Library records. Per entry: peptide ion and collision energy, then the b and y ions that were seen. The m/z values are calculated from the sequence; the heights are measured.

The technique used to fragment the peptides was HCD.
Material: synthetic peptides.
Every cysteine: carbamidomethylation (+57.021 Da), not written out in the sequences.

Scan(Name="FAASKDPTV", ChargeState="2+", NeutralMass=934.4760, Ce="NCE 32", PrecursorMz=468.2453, productMz=[118.086, 219.113, 219.134, 290.150, 316.187, 359.182, 377.182, 409.706, 431.214, 505.277, 559.309, 620.304, 646.341, 717.378, 788.415, 818.404], intensity=[24, 100, 17, 10, 75, 5, 4, 5, 31, 4, 18, 20, 34, 83, 34, 7], annotation=["y(1)+", "b(2)+", "y(2)+", "b(3)+", "y(3)+", "b(7)++", "b(4)+", "b(8)++", "y(4)+", "b(5)+", "y(5)+", "b(6)+", "y(6)+", "y(7)+", "y(8)+", "b(8)+"])

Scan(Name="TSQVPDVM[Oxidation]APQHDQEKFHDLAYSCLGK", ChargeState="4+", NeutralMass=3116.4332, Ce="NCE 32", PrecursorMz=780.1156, productMz=[147.113, 189.087, 204.134, 317.146, 317.218, 416.214, 477.249, 564.281, 582.279, 604.286, 655.814, 719.861, 725.009, 727.344, 748.688, 784.382, 798.381, 830.723, 848.412, 881.071, 901.416, 905.925, 911.466, 934.439, 974.455, 1026.492, 1087.010, 1122.529, 1163.551, 1196.047], intensity=[23, 20, 43, 73, 11, 39, 10, 17, 15, 5, 7, 9, 5, 23, 6, 11, 28, 8, 17, 21, 100, 6, 21, 12, 16, 23, 39, 14, 13, 8], annotation=["y(1)+", "b(2)+", "y(2)+", "b(3)+", "y(3)+", "b(4)+", "y(4)+", "y(5)+", "y(10)++", "y(15)+++", "y(11)++", "y(12)++", "y(18)+++", "y(6)+", "y(19)+++", "y(13)++", "y(7)+", "y(21)+++", "y(14)++", "b(23)+++", "y(23)+++", "y(15)++", "y(8)+", "y(24)+++", "y(16)++", "y(9)+", "y(18)++", "y(19)++", "y(10)+", "y(20)++"])

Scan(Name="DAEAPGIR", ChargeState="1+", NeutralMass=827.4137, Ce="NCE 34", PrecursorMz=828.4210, productMz=[175.119, 187.071, 316.114, 387.151, 442.277, 513.314, 713.394], intensity=[55, 10, 25, 13, 28, 90, 100], annotation=["y(1)+", "b(2)+", "b(3)+", "b(4)+", "y(4)+", "y(5)+", "y(7)+"])

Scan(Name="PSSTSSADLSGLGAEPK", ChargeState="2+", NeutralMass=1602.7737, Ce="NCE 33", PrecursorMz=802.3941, productMz=[147.113, 185.092, 244.166, 272.124, 373.172, 444.245, 460.204, 501.267, 547.236, 614.351, 618.273, 671.372, 733.300, 758.404, 846.384, 871.488, 933.416, 986.515, 990.437, 1057.552, 1144.584, 1231.616, 1332.664, 1360.623, 1419.696, 1506.728], intensity=[14, 41, 100, 17, 10, 6, 5, 28, 3, 8, 7, 24, 17, 35, 4, 29, 2, 28, 5, 23, 28, 30, 11, 6, 16, 16], annotation=["y(1)+", "b(2)+", "y(2)+", "b(3)+", "b(4)+", "y(4)+", "b(5)+", "y(5)+", "b(6)+", "y(6)+", "b(7)+", "y(7)+", "b(8)+", "y(8)+", "b(9)+", "y(9)+", "b(10)+", "y(10)+", "b(11)+", "y(11)+", "y(12)+", "y(13)+", "y(14)+", "b(15)+", "y(15)+", "y(16)+"])

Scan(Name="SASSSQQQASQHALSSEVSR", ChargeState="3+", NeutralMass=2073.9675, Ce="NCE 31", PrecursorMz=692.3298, productMz=[159.076, 175.119, 493.257, 577.294, 600.802, 636.321, 664.326, 700.350, 764.379, 777.410, 848.447, 871.924, 915.440, 958.956], intensity=[70, 27, 29, 41, 69, 81, 43, 46, 100, 70, 48, 82, 70, 75], annotation=["b(2)+", "y(1)+", "y(9)++", "y(5)+", "y(11)++", "y(12)++", "y(6)+", "y(13)++", "y(14)++", "y(7)+", "y(8)+", "y(16)++", "y(17)++", "y(18)++"])

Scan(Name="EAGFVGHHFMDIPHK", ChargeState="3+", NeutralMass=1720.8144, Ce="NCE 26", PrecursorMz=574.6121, productMz=[147.113, 201.087, 258.108, 284.172, 381.224, 405.177, 444.226, 494.309, 512.755, 581.285, 609.336, 609.795, 614.764, 659.330, 732.864, 740.376, 761.375, 788.362, 796.893, 887.444, 1024.503], intensity=[41, 22, 7, 10, 37, 5, 9, 24, 21, 19, 13, 100, 6, 97, 14, 18, 100, 15, 15, 15, 7], annotation=["y(1)+", "b(2)+", "b(3)+", "y(2)+", "y(3)+", "b(4)+", "y(7)++", "y(4)+", "y(8)++", "y(9)++", "y(5)+", "y(10)++", "b(11)++", "y(11)++", "y(12)++", "y(6)+", "y(13)++", "b(14)++", "y(14)++", "y(7)+", "y(8)+"])

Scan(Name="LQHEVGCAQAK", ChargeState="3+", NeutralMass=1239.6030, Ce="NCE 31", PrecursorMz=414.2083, productMz=[147.113, 218.150, 254.629, 289.142, 317.652, 332.674, 346.208, 379.209, 417.246, 500.237, 508.251, 577.276, 607.320, 634.298, 664.341, 733.366, 824.372, 862.409], intensity=[26, 34, 10, 9, 7, 6, 12, 28, 64, 22, 39, 36, 10, 100, 11, 27, 6, 24], annotation=["y(1)+", "y(2)+", "b(4)++", "y(5)++", "y(6)++", "b(6)++", "y(3)+", "b(3)+", "y(4)+", "y(9)++", "b(4)+", "y(5)+", "b(5)+", "y(6)+", "b(6)+", "y(7)+", "b(7)+", "y(8)+"])

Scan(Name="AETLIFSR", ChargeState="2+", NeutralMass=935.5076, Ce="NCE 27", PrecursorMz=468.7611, productMz=[175.119, 201.087, 261.655, 262.151, 302.135, 318.197, 368.721, 409.219, 415.219, 433.243, 522.303, 528.303, 635.388, 736.435, 865.478], intensity=[5, 51, 2, 10, 23, 2, 3, 65, 8, 1, 96, 1, 41, 100, 3], annotation=["y(1)+", "b(2)+", "y(4)++", "y(2)+", "b(3)+", "y(5)++", "y(6)++", "y(3)+", "b(4)+", "y(7)++", "y(4)+", "b(5)+", "y(5)+", "y(6)+", "y(7)+"])

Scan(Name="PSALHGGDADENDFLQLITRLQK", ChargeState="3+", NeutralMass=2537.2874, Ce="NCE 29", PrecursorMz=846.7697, productMz=[147.113, 256.129, 275.171, 369.213, 388.255, 436.290, 461.207, 500.319, 506.272, 544.357, 556.861, 563.294, 582.749, 630.395, 640.263, 645.404, 713.797, 735.342, 758.488, 770.339, 834.368, 871.572, 902.484, 947.453, 988.508, 999.631, 1017.019, 1050.449, 1076.027, 1085.548, 1112.715, 1132.569, 1142.090, 1196.598, 1259.783, 1279.519, 1426.587, 1539.671], intensity=[26, 30, 7, 13, 16, 6, 7, 8, 29, 9, 9, 10, 12, 11, 100, 36, 17, 7, 52, 10, 17, 52, 8, 8, 23, 57, 43, 11, 10, 48, 20, 13, 11, 13, 7, 21, 12, 7], annotation=["y(1)+", "b(3)+", "y(2)+", "b(4)+", "y(3)+", "y(7)++", "b(10)++", "y(8)++", "b(5)+", "y(4)+", "y(9)++", "b(6)+", "b(12)++", "y(10)++", "b(13)++", "y(5)+", "b(14)++", "b(8)+", "y(6)+", "b(15)++", "b(16)++", "y(7)+", "y(15)++", "b(18)++", "y(17)++", "y(8)+", "y(18)++", "b(11)+", "b(20)++", "y(19)++", "y(9)+", "b(21)++", "y(20)++", "b(22)++", "y(10)+", "b(13)+", "b(14)+", "b(15)+"])

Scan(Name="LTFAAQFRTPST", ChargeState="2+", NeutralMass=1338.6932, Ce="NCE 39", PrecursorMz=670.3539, productMz=[120.066, 207.098, 215.139, 304.150, 362.207, 405.198, 433.245, 454.235, 504.282, 561.299, 708.367, 836.426, 907.463, 935.510, 978.500, 1036.557, 1125.569, 1226.616], intensity=[8, 10, 52, 36, 8, 15, 7, 2, 4, 36, 69, 61, 100, 8, 80, 3, 51, 10], annotation=["y(1)+", "y(2)+", "b(2)+", "y(3)+", "b(3)+", "y(4)+", "b(4)+", "y(8)++", "b(5)+", "y(5)+", "y(6)+", "y(7)+", "y(8)+", "b(8)+", "y(9)+", "b(9)+", "y(10)+", "y(11)+"])

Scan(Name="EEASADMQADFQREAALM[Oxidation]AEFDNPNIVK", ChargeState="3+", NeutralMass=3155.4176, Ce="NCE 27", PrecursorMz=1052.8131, productMz=[147.113, 246.181, 259.092, 330.130, 359.265, 417.162, 488.199, 570.361, 603.226, 647.311, 684.404, 703.853, 734.266, 799.431, 840.352, 862.325, 875.870, 917.462, 932.413, 933.362, 946.499, 981.491, 1005.930, 1055.025, 1075.542, 1112.539, 1146.579, 1148.057, 1212.087, 1277.607, 1293.614, 1335.120, 1370.639, 1406.698, 1414.155, 1449.673, 1477.736], intensity=[24, 42, 62, 37, 11, 19, 17, 55, 23, 13, 58, 16, 9, 36, 15, 10, 21, 27, 17, 14, 73, 17, 12, 45, 64, 49, 100, 90, 47, 65, 46, 69, 46, 23, 33, 28, 17], annotation=["y(1)+", "y(2)+", "b(2)+", "b(3)+", "y(3)+", "b(4)+", "b(5)+", "y(5)+", "b(6)+", "y(11)++", "y(6)+", "y(12)++", "b(7)+", "y(7)+", "b(15)++", "b(8)+", "b(16)++", "y(16)++", "b(17)++", "b(9)+", "y(8)+", "y(17)++", "b(18)++", "y(18)++", "y(9)+", "y(19)++", "y(10)+", "y(20)++", "y(21)++", "y(22)++", "y(11)+", "y(23)++", "y(24)++", "y(12)+", "y(25)++", "y(26)++", "y(13)+"])

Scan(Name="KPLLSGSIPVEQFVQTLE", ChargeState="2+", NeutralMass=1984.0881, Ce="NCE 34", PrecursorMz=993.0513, productMz=[148.060, 226.155, 261.145, 339.239, 362.192, 447.276, 452.323, 490.251, 496.811, 539.355, 561.332, 589.319, 596.377, 625.361, 683.409, 698.895, 748.430, 796.493, 862.983, 893.545, 992.614, 1121.656, 1249.715, 1396.783, 1495.852], intensity=[14, 7, 20, 10, 8, 8, 15, 10, 5, 8, 12, 2, 6, 22, 22, 14, 1, 100, 1, 3, 25, 20, 18, 8, 4], annotation=["y(1)+", "b(2)+", "y(2)+", "b(3)+", "y(3)+", "b(9)++", "b(4)+", "y(4)+", "b(10)++", "b(5)+", "b(11)++", "y(5)+", "b(6)+", "b(12)++", "b(7)+", "b(13)++", "b(14)++", "b(8)+", "b(16)++", "b(9)+", "b(10)+", "b(11)+", "b(12)+", "b(13)+", "b(14)+"])

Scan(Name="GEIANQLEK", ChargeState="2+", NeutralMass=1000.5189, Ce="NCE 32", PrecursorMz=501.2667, productMz=[147.113, 187.071, 276.155, 300.155, 351.693, 371.193, 389.239, 408.235, 485.235, 517.298, 631.341, 702.378, 815.462], intensity=[9, 40, 9, 11, 1, 3, 9, 6, 3, 6, 40, 100, 46], annotation=["y(1)+", "b(2)+", "y(2)+", "b(3)+", "y(6)++", "b(4)+", "y(3)+", "y(7)++", "b(5)+", "y(4)+", "y(5)+", "y(6)+", "y(7)+"])

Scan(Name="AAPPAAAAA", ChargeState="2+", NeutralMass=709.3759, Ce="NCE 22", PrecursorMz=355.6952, productMz=[143.081, 161.092, 408.224, 479.261, 550.298, 568.309, 621.336], intensity=[31, 36, 59, 100, 67, 43, 26], annotation=["b(2)+", "y(2)+", "b(5)+", "b(6)+", "b(7)+", "y(7)+", "b(8)+"])